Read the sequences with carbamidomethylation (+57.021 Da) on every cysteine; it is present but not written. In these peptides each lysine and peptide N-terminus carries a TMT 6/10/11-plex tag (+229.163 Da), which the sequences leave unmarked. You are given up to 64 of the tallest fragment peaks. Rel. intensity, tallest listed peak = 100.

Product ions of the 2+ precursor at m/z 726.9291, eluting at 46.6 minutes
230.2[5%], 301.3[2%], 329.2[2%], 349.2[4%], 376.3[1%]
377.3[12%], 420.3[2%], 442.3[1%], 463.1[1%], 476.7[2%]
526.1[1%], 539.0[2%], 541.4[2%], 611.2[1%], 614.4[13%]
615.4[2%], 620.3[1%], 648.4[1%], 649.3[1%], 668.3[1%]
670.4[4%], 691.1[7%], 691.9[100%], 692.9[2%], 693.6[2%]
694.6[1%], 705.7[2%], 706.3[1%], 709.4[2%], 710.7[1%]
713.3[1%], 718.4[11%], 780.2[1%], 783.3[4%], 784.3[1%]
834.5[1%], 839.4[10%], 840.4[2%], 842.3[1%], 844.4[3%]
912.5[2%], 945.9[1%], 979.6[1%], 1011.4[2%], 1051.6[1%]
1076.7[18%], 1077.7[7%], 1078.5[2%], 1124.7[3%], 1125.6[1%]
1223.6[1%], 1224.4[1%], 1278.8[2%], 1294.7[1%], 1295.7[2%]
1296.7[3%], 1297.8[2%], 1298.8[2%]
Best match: FPHIDLVVQR
Certainty: 99%
Close rivals: none
Elemental formula: C65[13C]4H110N17[15N]O16; Theoretical neutral mass: 1451.8452 Da; Error: -1.1 ppm; Bond coverage: 2 of 9; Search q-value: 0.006; Source protein: Protein Niban 1 (NIBAN1, Q9BZQ8); Protein's organism: Homo sapiens; Residues whose order the peaks leave open: P2-D5, L6-R10
Assigned peaks: 349.2 is a1, 377.3 is b1, 420.3 is b5++, 614.4 is y5, 615.4 is y5 13C, 839.4 is b5, 840.4 is b5 13C, 1076.7 is y9, 1077.7 is y9 13C

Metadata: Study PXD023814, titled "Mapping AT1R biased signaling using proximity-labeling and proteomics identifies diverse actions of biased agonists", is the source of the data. Species: Homo sapiens. Sample details: material: cells (streptavidin-enriched proximity-labeled proteins); genotype: doxycycline-inducible AT1R-APEX overexpression; extract: biotin-streptavidin enrichment; method: TMT multiplexed labeling, Orbitrap. The digestion used trypsin. The experiment used CID for fragmentation. MS2 resolution: low (0.5 m/z tolerance).